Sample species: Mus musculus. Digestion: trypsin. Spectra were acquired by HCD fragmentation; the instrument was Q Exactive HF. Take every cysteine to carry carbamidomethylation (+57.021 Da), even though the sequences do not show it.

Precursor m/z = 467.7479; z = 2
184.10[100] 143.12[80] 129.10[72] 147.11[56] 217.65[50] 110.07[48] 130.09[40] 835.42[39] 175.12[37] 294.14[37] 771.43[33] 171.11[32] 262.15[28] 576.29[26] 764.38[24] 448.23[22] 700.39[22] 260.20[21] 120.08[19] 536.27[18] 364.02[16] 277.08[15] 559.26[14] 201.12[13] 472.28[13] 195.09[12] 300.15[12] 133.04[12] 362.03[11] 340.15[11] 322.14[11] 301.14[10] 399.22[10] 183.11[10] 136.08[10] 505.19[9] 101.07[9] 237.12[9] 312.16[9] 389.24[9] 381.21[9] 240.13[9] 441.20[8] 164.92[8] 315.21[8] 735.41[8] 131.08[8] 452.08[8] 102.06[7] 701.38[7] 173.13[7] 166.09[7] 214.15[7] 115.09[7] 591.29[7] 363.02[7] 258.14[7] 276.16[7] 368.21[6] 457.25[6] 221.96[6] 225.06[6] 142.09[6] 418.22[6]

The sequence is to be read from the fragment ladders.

Precursor record: m/z 467.7479 | charge 2+ | neutral mass 933.481 Da.

The y series is read from the C-terminus and starts from water plus a proton (19.018):
y1 147.11: +128.09 = K
y2 260.20: +113.09 = L/I
y3 389.24: +129.04 = E
y4 536.27: +147.03 = M(+15.99)
y 764.38: +228.11 = tentatively D + L/I, or E + V, or M + P, order unknown
y 835.42: +71.04 = A
The whole peptide (MH+) lies 99.07 above the last y ion, matching V

Beginning at a proton (1.007), read the b ions from the N-terminus:
b2 171.11: +170.10 = tentatively A + V, or G + L/I, order unknown
b 399.22: +228.11 = tentatively D + L/I, or E + V, or M + P, order unknown

The steps fix VA[228.11 Da]M[+15.9949]ELK, where a mass stands for residues that they leave open. L is written for L/I.

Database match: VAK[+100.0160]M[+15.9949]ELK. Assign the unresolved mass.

- K[+100.0160]: calculated 228.111, observed 228.11
Whole peptide: calculated 933.484 Da, measured 933.481.

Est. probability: 99%
Peak annotations: 147.11 [y(1)]; 260.20 [y(2)]; 389.24 [y(3)]; 536.27 [y(4)]; 764.38 [y(5)]; 835.42 [y(6)]; 418.22 [y(6)²⁺]; 171.11 [b(2)]; 399.22 [b(3)]; 129.10 [y(1)-H2O]; 130.09 [y(1)-NH3]; 472.28 [y(4)-CH4SO]; 700.39 [y(5)-CH4SO]; 771.43 [y(6)-CH4SO]; 381.21 [b(3)-H2O]; 143.12 [a(2)]; 505.19 [int K[+100.0160]M[+15.9949]E]; 102.06 [imm. E]